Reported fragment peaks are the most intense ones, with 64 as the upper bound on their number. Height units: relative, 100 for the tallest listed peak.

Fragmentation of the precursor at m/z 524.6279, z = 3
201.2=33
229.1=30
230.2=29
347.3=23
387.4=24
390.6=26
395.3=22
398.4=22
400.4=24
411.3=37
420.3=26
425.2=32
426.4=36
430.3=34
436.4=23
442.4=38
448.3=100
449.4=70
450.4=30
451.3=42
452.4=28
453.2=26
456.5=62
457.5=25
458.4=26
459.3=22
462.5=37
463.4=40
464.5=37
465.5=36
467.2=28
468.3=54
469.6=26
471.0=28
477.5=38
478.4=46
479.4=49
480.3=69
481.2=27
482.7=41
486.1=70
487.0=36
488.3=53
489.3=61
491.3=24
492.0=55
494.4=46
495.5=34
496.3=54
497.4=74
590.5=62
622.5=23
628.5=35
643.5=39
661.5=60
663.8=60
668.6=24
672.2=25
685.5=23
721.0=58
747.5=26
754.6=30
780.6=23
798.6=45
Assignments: 201.2 -> a(2) | 229.1 -> b(2) | 347.3 -> y(3) | 387.4 -> b(4) | 448.3 -> y(4) | 456.5 -> b(10)²⁺ | 458.4 -> b(5) | 492.0 -> b(11)²⁺ | 590.5 -> y(6) | 628.5 -> b(7) | 661.5 -> y(7) | 668.6 -> b(15)-H2O²⁺ | 685.5 -> b(8) | 721.0 -> b(16)²⁺ | 798.6 -> b(9)
Call: DLSAAGIGLLAAATQSL
P(correct): 0.99
Other possibilities: none
Mods: none; Formula: C68H118N18O24; Monoisotopic mass: 1570.8566 Da; Matched intensity: 27%; Cleavages seen: 11 of 16; From protein: Matrin-3 (MATR3, P43243); Position in protein: 20-36; Protein's organism: Homo sapiens; Termini: one end was not made by the enzyme; Order not fixed by the main ion series: D1-L2, S3-A4, G6-I7, Q15-S16

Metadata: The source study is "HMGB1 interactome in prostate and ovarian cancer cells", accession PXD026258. Organism of origin: Homo sapiens. Recorded for this sample: material: cancer cells. Digestion of the proteins employed trypsin. Acquisition: CID on LTQ Orbitrap Velos. Fragment tolerance: 0.5 m/z.